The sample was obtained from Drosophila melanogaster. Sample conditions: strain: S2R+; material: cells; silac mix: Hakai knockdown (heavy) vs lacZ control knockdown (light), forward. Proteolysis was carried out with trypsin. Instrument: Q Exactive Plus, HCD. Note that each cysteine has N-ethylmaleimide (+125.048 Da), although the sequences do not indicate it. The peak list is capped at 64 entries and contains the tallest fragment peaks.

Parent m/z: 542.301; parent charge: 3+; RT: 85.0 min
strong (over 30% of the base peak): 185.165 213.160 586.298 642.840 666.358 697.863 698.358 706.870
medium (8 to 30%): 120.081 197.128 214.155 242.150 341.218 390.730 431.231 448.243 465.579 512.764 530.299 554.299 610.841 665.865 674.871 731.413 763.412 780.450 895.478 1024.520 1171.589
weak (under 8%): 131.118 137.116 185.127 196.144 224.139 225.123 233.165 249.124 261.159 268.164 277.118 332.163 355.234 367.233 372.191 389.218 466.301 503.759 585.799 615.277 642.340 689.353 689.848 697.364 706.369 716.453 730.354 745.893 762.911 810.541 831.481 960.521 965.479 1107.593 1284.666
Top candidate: VLQLFEDNK[+8.0142]VVM[+15.9949]R[+10.0083]
How sure: confident, 99%
Runners-up: nothing close
Calculated mass: 1623.8773 Da; Backbone bonds with an ion: 11 of 12; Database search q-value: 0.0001; Observed mass: 1623.881 Da; Order taken from the database: N8-K9
Assigned peaks:
- y1, 185.127
- y2, 332.163
- y3, 431.231
- y4, 530.299
- y6, 780.450
- y6²⁺, 390.730
- y7, 895.478
- y7²⁺, 448.243
- y8, 1024.520
- y8²⁺, 512.764
- y9, 1171.589
- y9²⁺, 586.298
- y10, 1284.666
- y10²⁺, 642.840
- y11²⁺, 706.870
- y12²⁺, 763.412
- b2, 213.160
- b3, 341.218
- y2-CH4SO, 268.164
- y3-CH4SO, 367.233
- y4-CH4SO, 466.301
- y6-CH4SO, 716.453
- y7-CH4SO, 831.481
- y8-CH4SO, 960.521
- y8-H2O²⁺, 503.759
- y9-CH4SO, 1107.593
- y9-CH4SO²⁺, 554.299
- y10-CH4SO²⁺, 610.841
- y11-CH4SO²⁺, 674.871
- y11-H2O²⁺, 697.863
- y11-NH3²⁺, 698.358
- y12-CH4SO²⁺, 731.413
- a2, 185.165
- int LQ-CO, 214.155
- int LF-CO, 233.165
- int LQ, 242.150
- int FE-CO, 249.124
- int LF, 261.159
- int FE, 277.118
- int LQL, 355.234
- int QLF, 389.218
- F immonium, 120.081